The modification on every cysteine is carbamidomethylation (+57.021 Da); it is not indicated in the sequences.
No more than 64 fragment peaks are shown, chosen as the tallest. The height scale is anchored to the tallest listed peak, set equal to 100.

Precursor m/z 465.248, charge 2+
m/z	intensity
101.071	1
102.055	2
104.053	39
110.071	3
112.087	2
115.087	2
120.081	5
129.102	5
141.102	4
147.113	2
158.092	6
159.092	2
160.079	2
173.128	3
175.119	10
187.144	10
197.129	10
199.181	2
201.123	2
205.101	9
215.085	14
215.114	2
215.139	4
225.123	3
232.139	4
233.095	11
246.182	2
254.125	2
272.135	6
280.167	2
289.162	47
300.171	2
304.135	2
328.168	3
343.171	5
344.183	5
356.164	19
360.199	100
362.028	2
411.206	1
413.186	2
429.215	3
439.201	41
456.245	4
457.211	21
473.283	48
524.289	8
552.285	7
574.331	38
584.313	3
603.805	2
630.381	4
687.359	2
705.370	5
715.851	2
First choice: (pyro)-QLMTLAGGR
Confidence: 99%
Other possibilities: none close
Formula: C39H68N12O12S
Calculated monoisotopic mass: 928.4800 Da
Source protein: Histone deacetylase 5 (HDAC5, Q9UQL6)
Protein's organism: Homo sapiens
Precursor neutral mass: 928.481 Da
Peak identities: 360.199 is y_4, 473.283 is y_5, 289.162 is y_3, 439.201 is b_4-H2O, 104.053 is immonium M, 574.331 is y_6, 457.211 is b_4, 356.164 is b_3, 215.085 is internal MT-H2O, 233.095 is internal MT, 197.129 is a_2, 187.144 is internal TL-CO, 175.119 is y_1, 205.101 is internal MT-CO, 552.285 is b_5-H2O, 272.135 is y_3-NH3, 158.092 is y_1-NH3, 344.183 is y_7-H2O^2+, 343.171 is y_4-NH3, 705.370 is y_7, 215.139 is internal TL, 232.139 is y_2, 456.245 is parent-H2O^2+, 225.123 is b_2, 328.168 is a_3, 429.215 is a_4, 215.114 is y_2-NH3, 687.359 is y_7-H2O, 112.087 is immonium R-NH3, 101.071 is immonium Q

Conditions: The sample was taken from Homo sapiens. Sample details: strain: HEK293T; medium: DMEM with 10% fetal calf serum and 2 mM glutamine; method: Q Exactive, HCD, label-free. Enzyme used for proteolysis: trypsin. The peptide ions were fragmented by HCD.